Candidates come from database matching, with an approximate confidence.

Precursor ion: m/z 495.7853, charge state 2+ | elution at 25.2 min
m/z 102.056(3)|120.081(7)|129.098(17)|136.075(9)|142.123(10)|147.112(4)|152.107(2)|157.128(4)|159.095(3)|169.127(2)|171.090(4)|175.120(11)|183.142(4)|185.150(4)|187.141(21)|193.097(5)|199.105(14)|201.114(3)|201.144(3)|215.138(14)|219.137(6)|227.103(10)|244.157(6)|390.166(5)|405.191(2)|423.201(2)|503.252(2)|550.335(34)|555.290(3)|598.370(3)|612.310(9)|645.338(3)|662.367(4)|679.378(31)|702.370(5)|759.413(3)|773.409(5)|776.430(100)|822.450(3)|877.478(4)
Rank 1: ITPEYLVR [99%]
Modifications: none
Formula: C46H75N11O13
Error: +1.5 ppm
Explained intensity: 64%
Bonds covered: 5 of 7
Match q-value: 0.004
Observed mass: 989.556 Da
Ions assigned:
- 175.120: y1
- 550.335: y4
- 679.378: y5
- 776.430: y6
- 877.478: y7
- 215.138: b2
- 187.141: a2
- 227.103: PE internal
- 390.166: PEY internal
- 503.252: PEYL internal
- 102.056: imm(E)
- 136.075: imm(Y)

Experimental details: Digestion was done with trypsin.